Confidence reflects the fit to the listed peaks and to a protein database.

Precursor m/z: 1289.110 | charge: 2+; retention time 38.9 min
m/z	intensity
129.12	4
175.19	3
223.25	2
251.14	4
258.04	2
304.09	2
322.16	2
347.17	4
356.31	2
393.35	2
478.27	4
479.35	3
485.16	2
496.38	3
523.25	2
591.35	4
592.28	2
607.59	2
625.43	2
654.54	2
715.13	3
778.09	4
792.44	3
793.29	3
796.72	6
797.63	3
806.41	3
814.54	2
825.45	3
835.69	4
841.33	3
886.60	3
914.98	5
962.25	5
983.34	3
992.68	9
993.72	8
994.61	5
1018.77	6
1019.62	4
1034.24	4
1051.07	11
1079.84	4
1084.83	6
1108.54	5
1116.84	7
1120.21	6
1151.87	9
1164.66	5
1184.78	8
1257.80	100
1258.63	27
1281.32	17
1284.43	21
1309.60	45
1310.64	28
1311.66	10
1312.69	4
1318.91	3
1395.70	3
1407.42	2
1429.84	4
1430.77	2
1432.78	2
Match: HLAAENRLTEMETM[Oxidation]QSQLMAEK
ID confidence: 0.95
Other candidates: none close
Modifications: oxidation on M14 | Formula: C105H177N31O38S3 | Calculated monoisotopic mass: 2576.2033 Da | Bonds covered: 8 of 21 | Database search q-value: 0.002 | Protein's organism: Mus musculus | Observed mass: 2576.205 Da | Residues whose order the peaks leave open: H1-L2, A3-R7, L8-E12, T13-Q15, S16-Q17, E21-K22
Fragment annotation: [(129.12, "y(1)-H2O"), (223.25, "a(2)"), (251.14, "b(2)"), (347.17, "y(3)"), (478.27, "y(4)"), (591.35, "y(5)"), (592.28, "y(5) isotope"), (792.44, "b(7)"), (806.41, "y(7)"), (1151.87, "b(20)++"), (1395.70, "b(12)")]

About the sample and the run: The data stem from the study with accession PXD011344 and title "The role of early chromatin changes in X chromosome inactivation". This one is from Mus musculus. The sample: strain: TX1072 female embryonic stem cell line or derived clone; material: embryonic stem cell nuclear extract; extract: anti-FLAG immunoprecipitation, on-bead digest. The proteins underwent trypsin digestion. Instrument and fragmentation method: Orbitrap Fusion, HCD. Low-resolution MS/MS; allow 0.5 m/z on fragment masses.